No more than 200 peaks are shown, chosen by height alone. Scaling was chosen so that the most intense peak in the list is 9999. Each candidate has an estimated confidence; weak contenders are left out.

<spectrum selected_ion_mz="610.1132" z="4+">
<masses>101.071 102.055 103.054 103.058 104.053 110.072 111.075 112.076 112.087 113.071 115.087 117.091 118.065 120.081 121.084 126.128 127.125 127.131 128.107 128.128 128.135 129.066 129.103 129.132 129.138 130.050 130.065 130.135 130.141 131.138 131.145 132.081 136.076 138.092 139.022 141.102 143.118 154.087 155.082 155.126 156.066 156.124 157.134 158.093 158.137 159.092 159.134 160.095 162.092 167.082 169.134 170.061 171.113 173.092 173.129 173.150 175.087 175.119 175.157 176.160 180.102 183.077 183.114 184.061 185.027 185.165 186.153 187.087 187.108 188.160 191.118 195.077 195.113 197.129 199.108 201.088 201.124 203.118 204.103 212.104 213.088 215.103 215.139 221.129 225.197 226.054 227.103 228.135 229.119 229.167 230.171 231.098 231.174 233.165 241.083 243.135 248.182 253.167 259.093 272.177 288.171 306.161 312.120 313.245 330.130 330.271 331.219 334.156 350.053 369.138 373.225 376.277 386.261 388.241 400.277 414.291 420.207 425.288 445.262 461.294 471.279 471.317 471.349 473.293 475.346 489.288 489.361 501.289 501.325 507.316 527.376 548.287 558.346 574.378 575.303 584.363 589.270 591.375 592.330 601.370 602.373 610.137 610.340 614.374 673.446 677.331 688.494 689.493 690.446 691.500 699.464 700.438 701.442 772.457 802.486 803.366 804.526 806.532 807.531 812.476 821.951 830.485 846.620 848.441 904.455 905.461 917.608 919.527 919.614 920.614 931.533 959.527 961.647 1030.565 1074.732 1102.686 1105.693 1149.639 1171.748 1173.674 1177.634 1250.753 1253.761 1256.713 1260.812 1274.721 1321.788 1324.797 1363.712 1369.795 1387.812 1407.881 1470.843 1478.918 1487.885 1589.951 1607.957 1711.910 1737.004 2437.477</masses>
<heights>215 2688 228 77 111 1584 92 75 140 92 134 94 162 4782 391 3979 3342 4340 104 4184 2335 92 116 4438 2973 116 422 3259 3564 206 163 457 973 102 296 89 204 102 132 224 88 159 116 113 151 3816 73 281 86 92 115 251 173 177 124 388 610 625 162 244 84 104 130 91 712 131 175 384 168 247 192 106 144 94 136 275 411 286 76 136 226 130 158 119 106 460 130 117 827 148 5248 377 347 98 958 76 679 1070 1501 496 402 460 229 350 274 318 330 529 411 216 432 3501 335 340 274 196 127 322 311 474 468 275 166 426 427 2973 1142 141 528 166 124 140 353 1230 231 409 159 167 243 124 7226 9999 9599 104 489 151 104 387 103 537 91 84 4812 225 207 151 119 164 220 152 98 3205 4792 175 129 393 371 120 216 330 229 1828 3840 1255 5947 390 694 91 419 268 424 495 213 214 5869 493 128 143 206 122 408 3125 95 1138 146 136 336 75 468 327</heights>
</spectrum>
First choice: [TMT6plex]-TGTLVEEAFWIDK[TMT6plex]IK[TMT6plex], confident, 99%
PTMs: a TMT 6/10/11-plex tag on the N-terminus, a TMT 6/10/11-plex tag on K13 and a TMT 6/10/11-plex tag on K15
Calculated mass: 2436.4237 Da
Bonds covered: 14 of 14
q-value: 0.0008
Protein's organism: Homo sapiens
Neutral mass: 2436.424 Da
Stretches of unproven order: none
Explained peaks:
376.28 y1
489.36 y2
846.62 y3
961.65 y4
1074.73 y5
1260.81 y6
1407.88 y7
1478.92 y8
1607.96 y9
1737.00 y10
331.22 b1
388.24 b2
489.29 b3
602.37 b4
701.44 b5
830.49 b6
959.53 b7
1030.57 b8
1177.63 b9
1363.71 b10
471.35 y2-18
1589.95 y9-18
471.28 b3-18
584.36 b4-18
812.48 b6-18
461.29 a3
574.38 a4
673.45 a5
802.49 a6
931.53 a7
1149.64 a9
173.09 internal EA-28
183.08 internal EA-18
197.13 internal TL-18
201.09 internal EA
201.12 internal VE-28
215.14 internal TL
229.12 internal VE
231.10 internal EE-28
241.08 internal EE-18
259.09 internal EE
306.16 internal FW-28
312.12 internal EEA-18
330.13 internal EEA
334.16 internal FW
473.29 internal DK[TMT6plex]
699.46 internal IDK[TMT6plex]I
772.46 internal WIDK[TMT6plex]
102.06 imm. E
120.08 imm. F
159.09 imm. W
230.17 tag ion
126.13 tag reporter
127.13 tag reporter
127.13 tag reporter
128.13 tag reporter
128.14 tag reporter
129.13 tag reporter
129.14 tag reporter
130.14 tag reporter
130.14 tag reporter
131.14 tag reporter
131.15 tag reporter
103.06 imm. E M+1
121.08 imm. F M+1
160.10 imm. W M+1
231.17 tag ion M+1

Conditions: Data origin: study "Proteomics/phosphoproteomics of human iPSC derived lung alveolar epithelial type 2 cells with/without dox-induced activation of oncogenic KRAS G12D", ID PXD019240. Sample species: Homo sapiens. Sample details: strain: iPSC line with NKX2-1 GFP and SFTPC tdTomato reporters; material: iPSC-derived alveolar epithelial type 2 cells; genotype: doxycycline-inducible KRAS G12D in AAVS1; extract: whole proteome; tmt mix: doxycycline vs vehicle. Protein cleavage by trypsin. Instrument for these spectra: Q Exactive HF-X. Processing: isotope clusters collapsed and converted to charge 1; other peaks left as measured.